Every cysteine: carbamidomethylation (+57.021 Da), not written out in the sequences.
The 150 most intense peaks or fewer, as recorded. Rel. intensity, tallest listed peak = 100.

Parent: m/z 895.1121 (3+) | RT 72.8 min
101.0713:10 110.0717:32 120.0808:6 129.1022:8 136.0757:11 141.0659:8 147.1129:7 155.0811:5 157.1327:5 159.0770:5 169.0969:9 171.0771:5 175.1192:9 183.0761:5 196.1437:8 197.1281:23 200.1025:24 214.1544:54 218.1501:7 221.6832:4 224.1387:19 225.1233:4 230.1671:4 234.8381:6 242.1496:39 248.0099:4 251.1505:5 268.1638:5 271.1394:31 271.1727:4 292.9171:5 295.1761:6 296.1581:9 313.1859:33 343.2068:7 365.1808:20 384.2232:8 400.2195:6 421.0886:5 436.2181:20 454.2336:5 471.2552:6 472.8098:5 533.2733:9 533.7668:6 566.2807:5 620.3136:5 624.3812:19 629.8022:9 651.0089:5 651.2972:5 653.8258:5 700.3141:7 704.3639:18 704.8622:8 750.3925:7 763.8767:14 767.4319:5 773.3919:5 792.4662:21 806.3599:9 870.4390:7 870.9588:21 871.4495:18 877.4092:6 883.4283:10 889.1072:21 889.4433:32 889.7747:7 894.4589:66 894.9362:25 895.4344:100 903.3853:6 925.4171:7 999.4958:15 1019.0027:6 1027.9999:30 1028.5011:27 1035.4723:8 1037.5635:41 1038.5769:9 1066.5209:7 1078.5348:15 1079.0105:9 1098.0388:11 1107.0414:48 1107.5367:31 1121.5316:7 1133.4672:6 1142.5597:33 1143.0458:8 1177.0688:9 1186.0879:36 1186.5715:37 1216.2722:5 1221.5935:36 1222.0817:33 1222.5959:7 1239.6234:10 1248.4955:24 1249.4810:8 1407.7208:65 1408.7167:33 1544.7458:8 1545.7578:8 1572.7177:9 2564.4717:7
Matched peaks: 175.12 = y1 +R | 343.21 = y3 +PA | 624.38 = y6 +PAL | 792.47 = y8 +PA | 1037.56 = y11 +GTS | 1239.62 = y13 +SN[+0.9840] | 620.31 = y13++ | 1407.72 = y15 +PA | 704.36 = y15++ | 870.96 = y18++ +PVH | 999.50 = y20++ +PC | 1028.00 = y21++ +G | 1078.53 = y22++ +T | 1107.04 = y23++ +G | 1142.56 = y24++ +A | 1186.09 = y25++ +S | 1221.59 = y26++ +A | 242.15 = b2 +QL | 313.19 = b3 +A | 400.22 = b4 +S | 471.26 = b5 +A | 1079.01 = b23++ | 763.88 = y16-H2O++ | 1019.00 = y21-H2O++ | 1098.04 = y23-H2O++ | 1177.07 = y25-H2O++ | 224.14 = b2-H2O | 225.12 = b2-NH3 | 295.18 = b3-H2O | 296.16 = b3-NH3 | 454.23 = b5-NH3 | 925.42 = b10-H2O | 1121.53 = b12-H2O | 629.80 = b13-H2O++ | 101.07 = a1 | 214.15 = a2 | 889.11 = parent-H2O+++ | 141.07 = int. AS-H2O | 155.08 = int. GP | 159.08 = int. AS | 169.10 = int. PA | 197.13 = int. PV | 110.07 = immonium H | 704.86 = y15++ isotope | 889.44 = parent-H2O+++ isotope | 889.77 = parent-H2O+++ 2nd isotope | 1028.50 = y21++ isotope | 1107.54 = y23++ isotope | 1408.72 = y15 isotope
Leading candidate: QLASAGTGPCPVHPASN[+0.9840]GTSPAPALPAR
Confidence: 98%
Other contenders: n/a
Modifications: deamidation on N17
Calculated monoisotopic mass: 2682.3184 Da
Protein: Retrotransposon Gag-like protein 6 (RTL6, Q6ICC9)
Order not fixed by the main ion series: Q1-L2, P9-C10, P11-H13, P14-A15, S16-N17, G18-S20, P21-A22, A24-L25, P26-A27

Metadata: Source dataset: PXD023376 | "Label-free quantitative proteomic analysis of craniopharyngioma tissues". Species sampled: Homo sapiens. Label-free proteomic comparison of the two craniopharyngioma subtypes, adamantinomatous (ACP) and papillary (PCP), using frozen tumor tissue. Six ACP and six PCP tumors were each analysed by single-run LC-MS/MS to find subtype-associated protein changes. Experimental condition: material: tumor tissue; clinical group: adamantinomatous craniopharyngioma. Enzymatic digestion was performed using trypsin. The spectra come from Q Exactive Plus, and fragmentation was by HCD.